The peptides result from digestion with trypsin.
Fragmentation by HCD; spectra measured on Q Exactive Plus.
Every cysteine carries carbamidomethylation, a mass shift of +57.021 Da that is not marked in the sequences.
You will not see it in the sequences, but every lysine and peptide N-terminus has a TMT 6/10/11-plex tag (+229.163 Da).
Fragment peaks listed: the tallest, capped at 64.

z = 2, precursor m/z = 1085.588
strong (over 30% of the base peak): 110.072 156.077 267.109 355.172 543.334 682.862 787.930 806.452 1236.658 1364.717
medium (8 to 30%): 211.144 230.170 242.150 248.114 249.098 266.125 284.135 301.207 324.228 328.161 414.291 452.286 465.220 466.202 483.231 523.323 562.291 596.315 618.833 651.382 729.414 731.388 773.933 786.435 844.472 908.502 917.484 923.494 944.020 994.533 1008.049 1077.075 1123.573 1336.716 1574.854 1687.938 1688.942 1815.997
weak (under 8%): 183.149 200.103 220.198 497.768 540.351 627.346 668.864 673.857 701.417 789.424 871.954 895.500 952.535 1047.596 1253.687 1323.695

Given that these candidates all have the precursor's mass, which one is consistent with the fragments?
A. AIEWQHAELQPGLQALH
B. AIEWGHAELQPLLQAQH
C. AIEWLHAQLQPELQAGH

B, i.e. AIEWGHAELQPLLQAQH. b and y ions matched to peaks: 7 for A, 29 for B and 9 for C.

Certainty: almost certain, 99%
Annotated peaks: 110.072 is H immonium, 156.077 is y_1, 183.149 is int PL-CO, 200.103 is int QA, 211.144 is int PL, 230.170 is whole tag, 242.150 is int LQ, 266.125 is y_2-H2O, 267.109 is y_2-NH3, 284.135 is y_2, 301.207 is b_1, 324.228 is int PLL, 328.161 is int QAQ, 355.172 is y_3, 414.291 is b_2, 452.286 is int LQPL, 465.220 is y_4-H2O, 466.202 is y_4-NH3, 483.231 is y_4, 523.323 is int PLLQA, 543.334 is b_3, 562.291 is b_8²⁺, 596.315 is y_5, 618.833 is b_9²⁺, 651.382 is int PLLQAQ, 673.857 is b_10-H2O²⁺, 682.862 is b_10²⁺, 701.417 is a_4, 729.414 is b_4, 731.388 is b_11²⁺, 786.435 is b_5, 787.930 is b_12²⁺, 789.424 is y_7-NH3, 806.452 is y_7, 844.472 is b_13²⁺, 895.500 is a_6, 908.502 is b_14²⁺, 917.484 is y_8-NH3, 923.494 is b_6, 944.020 is b_15²⁺, 994.533 is b_7, 1008.049 is b_16²⁺, 1047.596 is y_9, 1077.075 is precursor-NH3²⁺, 1123.573 is b_8, 1236.658 is b_9, 1336.716 is a_10, 1364.717 is b_10, 1574.854 is b_12, 1687.938 is b_13, 1688.942 is b_13+i, 1815.997 is b_14